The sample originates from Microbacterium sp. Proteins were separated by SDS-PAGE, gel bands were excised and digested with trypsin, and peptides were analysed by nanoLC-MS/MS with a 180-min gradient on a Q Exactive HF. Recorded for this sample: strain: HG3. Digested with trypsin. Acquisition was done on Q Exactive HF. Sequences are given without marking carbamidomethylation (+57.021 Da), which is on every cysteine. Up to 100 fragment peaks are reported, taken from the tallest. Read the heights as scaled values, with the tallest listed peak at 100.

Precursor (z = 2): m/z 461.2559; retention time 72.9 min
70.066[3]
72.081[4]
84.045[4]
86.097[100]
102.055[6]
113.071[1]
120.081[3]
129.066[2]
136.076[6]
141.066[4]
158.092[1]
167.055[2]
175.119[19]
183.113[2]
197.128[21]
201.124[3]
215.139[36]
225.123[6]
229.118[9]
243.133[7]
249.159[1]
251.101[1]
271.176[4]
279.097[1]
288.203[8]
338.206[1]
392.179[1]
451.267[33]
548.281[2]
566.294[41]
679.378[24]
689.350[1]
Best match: ELLDYLR (99%)
Modifications: none | Chemical formula: C42H68N10O13 | Mass error: +0.6 ppm | Explained intensity: 88%
Assigned peaks:
84.045	imm. E-H2O
86.097	imm. L/I
102.055	a1
136.076	imm. Y
158.092	y1-NH3
175.119	y1
201.124	int(LD-CO)
215.139	a2
225.123	b2-H2O
229.118	int(LD)
243.133	b2
251.101	int(DY-CO)
271.176	y2-NH3
279.097	int(DY)
288.203	y2
338.206	b3-H2O
392.179	int(LDY)
451.267	y3
548.281	y4-H2O
566.294	y4
679.378	y5